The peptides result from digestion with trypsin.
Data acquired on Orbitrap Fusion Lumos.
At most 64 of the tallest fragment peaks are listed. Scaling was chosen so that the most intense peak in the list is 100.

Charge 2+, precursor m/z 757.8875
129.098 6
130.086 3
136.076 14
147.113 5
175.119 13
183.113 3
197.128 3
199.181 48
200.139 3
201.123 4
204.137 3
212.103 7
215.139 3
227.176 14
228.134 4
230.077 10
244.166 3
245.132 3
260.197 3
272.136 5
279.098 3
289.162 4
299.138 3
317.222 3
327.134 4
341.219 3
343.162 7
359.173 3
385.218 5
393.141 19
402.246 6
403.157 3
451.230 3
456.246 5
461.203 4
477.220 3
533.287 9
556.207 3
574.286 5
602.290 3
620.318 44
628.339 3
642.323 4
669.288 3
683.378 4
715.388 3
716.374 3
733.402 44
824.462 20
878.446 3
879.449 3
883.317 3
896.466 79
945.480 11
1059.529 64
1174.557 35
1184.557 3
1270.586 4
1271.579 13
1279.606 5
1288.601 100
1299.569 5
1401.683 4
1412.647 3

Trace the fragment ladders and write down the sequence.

For the precursor at m/z 757.8875 in charge state 2+, the neutral mass is 1513.760 Da.

We read the y series from the C-terminus, starting from water plus a proton (19.018):
y1 175.119: +156.101 = R
y2 289.162: +114.043 = N
y3 402.246: +113.084 = L/I
y4 533.287: +131.041 = M
y5 620.318: +87.031 = S
y6 733.402: +113.084 = L/I
y7 896.466: +163.064 = Y
y8 1059.529: +163.063 = Y
y9 1174.557: +115.028 = D
y10 1288.601: +114.044 = N
y11 1401.683: +113.082 = L/I
Step from the last y ion to MH+: 113.08 = L/I

Starting from a proton (1.007), the b series reads from the N-terminus:
b2 227.176: +226.169 = a mass that would fit L/I + L/I
b3 341.219: +114.043 = N
b4 456.246: +115.027 = D

matched_peptide = LINDYYLSMLNR; calculated_mass = 1513.760 Da. Note that the steps do not separate L from I.

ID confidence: secure, 99%
Peak identities: y1 +R 175.119, y2 +N 289.162, y3 +L 402.246, y4 +M 533.287, y5 +S 620.318, y6 +L 733.402, y7 +Y 896.466, y8 +Y 1059.529, y9 +D 1174.557, y10 +N 1288.601, y11 +I 1401.683, b2 +LI 227.176, b3 +N 341.219, b4 +D 456.246, y2-NH3 272.136, y3-NH3 385.218, y6-H2O 715.388, y6-NH3 716.374, y10-H2O 1270.586, y10-NH3 1271.579, a2 199.181, int. LS-H2O 183.113, int. IN-CO 200.139, int. LS 201.123, int. IN 228.134, int. ND 230.077, int. ML 245.132, int. DY 279.098, int. YY-CO 299.138, int. YY 327.134, int. IND 343.162, int. MLN 359.173, int. NDY 393.141, int. NDYY 556.207, immonium Y 136.076